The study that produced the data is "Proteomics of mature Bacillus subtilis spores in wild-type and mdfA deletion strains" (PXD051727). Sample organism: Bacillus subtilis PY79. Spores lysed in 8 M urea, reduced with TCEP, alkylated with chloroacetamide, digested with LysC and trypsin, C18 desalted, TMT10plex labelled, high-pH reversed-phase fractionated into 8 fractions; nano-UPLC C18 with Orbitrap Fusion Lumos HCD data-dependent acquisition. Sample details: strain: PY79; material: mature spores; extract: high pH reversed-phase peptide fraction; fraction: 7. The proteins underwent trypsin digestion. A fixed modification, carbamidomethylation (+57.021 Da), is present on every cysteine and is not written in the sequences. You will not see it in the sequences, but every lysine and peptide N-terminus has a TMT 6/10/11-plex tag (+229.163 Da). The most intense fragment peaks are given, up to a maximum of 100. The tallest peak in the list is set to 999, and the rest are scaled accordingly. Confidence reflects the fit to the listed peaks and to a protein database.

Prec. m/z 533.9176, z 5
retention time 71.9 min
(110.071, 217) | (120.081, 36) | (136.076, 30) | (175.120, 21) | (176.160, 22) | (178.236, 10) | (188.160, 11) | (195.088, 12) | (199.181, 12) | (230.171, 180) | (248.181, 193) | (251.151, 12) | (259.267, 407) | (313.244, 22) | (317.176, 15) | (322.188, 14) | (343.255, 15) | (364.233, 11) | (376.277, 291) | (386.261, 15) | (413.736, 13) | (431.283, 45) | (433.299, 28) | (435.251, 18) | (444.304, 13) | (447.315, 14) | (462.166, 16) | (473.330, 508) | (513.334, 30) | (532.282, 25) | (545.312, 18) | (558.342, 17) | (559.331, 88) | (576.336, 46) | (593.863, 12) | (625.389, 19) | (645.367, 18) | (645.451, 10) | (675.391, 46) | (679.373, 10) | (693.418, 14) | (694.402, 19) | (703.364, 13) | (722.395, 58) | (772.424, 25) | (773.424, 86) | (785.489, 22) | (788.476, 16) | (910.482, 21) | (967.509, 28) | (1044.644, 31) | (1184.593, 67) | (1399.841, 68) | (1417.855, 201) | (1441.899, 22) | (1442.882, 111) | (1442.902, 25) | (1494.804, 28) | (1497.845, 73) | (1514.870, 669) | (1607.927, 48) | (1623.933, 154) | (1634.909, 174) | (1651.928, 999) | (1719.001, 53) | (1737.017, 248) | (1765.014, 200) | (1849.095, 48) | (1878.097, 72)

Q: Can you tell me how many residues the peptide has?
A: Residues: 20.

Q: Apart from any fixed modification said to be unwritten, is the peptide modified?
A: No modifications to list.

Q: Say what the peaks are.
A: 1651.928 is b13+; 1514.870 is b12+; 473.330 is y2+; 376.277 is y1+; 1737.017 is a14+; 110.071 is imm. H; 1765.014 is b14+; 230.171 is cleaved tag; 1634.909 is b13-NH3+; 1623.933 is a13+; 1497.845 is b12-NH3+; 1878.097 is b15+; 1399.841 is b11+; 675.391 is y4+; 120.081 is imm. F; 1044.644 is b7+; 785.489 is b5-NH3+; 558.342 is b8++; 788.476 is y5+; 343.255 is b1+; 593.863 is b9++; 251.151 is internal HI; 364.233 is internal HII

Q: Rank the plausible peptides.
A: IFRGVIEAAGRDHIIISDPK 0.99